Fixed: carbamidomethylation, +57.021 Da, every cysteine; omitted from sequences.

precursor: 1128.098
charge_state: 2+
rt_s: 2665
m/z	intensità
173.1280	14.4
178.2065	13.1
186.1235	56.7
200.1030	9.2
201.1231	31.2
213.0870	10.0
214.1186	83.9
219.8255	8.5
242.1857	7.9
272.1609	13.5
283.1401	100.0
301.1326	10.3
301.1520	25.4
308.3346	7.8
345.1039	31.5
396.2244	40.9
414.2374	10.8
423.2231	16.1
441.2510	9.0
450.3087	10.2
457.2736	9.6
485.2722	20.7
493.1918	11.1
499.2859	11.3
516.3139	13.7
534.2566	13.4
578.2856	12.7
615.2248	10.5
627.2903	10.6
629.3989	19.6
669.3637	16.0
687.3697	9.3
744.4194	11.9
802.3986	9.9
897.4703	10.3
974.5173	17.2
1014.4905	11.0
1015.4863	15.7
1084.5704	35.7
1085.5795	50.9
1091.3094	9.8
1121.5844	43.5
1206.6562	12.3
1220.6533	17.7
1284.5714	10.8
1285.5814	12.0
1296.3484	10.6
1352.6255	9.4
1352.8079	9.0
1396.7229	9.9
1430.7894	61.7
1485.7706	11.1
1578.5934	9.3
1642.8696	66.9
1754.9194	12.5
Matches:
  NVSIAQPDPIVFTEDIQQIK, 0.99
Mods: none | Chemical formula: C101H163N25O33 | Monoisotopic mass: 2254.1845 Da | Matched intensity: 66% | Bonds covered: 12 of 19 | Protein match: SprB (sprB, A1E5U5) | Precursor neutral mass: 2254.181 Da
Peak identities:
int. SI-CO 173.1280
a2 186.1235
int. AQ 200.1030
int. SI 201.1231
int. PD 213.0870
b2 214.1186
y2-H2O 242.1857
int. SIA 272.1609
b3-H2O 283.1401
b3 301.1520
b4-H2O 396.2244
b4 414.2374
int. PDPI 423.2231
a5 457.2736
b5 485.2722
int. FTED 493.1918
y4-NH3 499.2859
y4 516.3139
y5 629.3989
int. PDPIVF 669.3637
int. PIVFTE 687.3697
y6 744.4194
y8 974.5173
y9 1121.5844
y10 1220.6533
y12 1430.7894
y14 1642.8696

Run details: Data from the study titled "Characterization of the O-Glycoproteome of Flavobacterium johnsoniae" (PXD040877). Derived from Flavobacterium johnsoniae UW101. The enzyme used for digestion was trypsin. Note that the instrument was Orbitrap Fusion Lumos.